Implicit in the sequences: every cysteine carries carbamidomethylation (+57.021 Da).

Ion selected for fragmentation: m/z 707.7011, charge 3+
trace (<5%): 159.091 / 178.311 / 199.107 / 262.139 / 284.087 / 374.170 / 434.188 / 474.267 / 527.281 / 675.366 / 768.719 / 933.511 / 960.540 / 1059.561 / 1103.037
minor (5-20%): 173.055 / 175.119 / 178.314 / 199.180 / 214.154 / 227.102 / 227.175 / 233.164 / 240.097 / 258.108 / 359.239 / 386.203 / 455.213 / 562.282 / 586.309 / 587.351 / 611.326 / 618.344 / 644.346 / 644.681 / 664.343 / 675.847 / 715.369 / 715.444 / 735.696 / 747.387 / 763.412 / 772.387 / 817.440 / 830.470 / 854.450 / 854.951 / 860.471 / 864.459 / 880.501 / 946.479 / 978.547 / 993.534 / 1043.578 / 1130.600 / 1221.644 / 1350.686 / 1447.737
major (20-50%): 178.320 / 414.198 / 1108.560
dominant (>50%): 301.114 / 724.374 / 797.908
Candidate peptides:
  [+43.0058]-EQIIFPEIDYDKIDALR | 90%
PTMs: carbamylation on the N-terminus
Precursor mass error: +1.2 ppm
Explained intensity: 66%
Backbone bonds with an ion: 15 of 16
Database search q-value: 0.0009
Precursor neutral mass: 2120.081 Da
Order not fixed by the main ion series: A15-L16
Identified fragments: 173.055 is b1 | 175.119 is y1 | 199.107 is internal PE-CO | 199.180 is internal II-CO | 227.102 is internal PE | 227.175 is internal II | 284.087 is b2-NH3 | 301.114 is b2 | 359.239 is y3 | 374.170 is internal FPE | 386.203 is a3 | 414.198 is b3 | 455.213 is internal PEID | 474.267 is y4 | 527.281 is b4 | 587.351 is y5 | 611.326 is y10^2 | 675.847 is y11^2 | 715.369 is y12-H2O^2 | 715.444 is y6 | 724.374 is y12^2 | 797.908 is y13^2 | 830.470 is y7 | 854.450 is y14^2 | 854.951 is y14^2 isotope | 993.534 is y8 | 1108.560 is y9 | 1221.644 is y10 | 1350.686 is y11 | 1447.737 is y12

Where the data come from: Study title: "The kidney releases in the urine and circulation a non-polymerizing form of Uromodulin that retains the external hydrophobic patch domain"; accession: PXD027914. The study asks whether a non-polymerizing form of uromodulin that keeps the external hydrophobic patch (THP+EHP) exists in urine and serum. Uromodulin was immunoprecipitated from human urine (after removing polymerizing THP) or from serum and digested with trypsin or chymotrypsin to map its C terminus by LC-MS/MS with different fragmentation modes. Experimental condition: organism: Homo sapiens; method: Orbitrap Fusion Lumos, trypsin digest, EThcD. The peptides come from proteins digested with trypsin. Frag. method: HCD.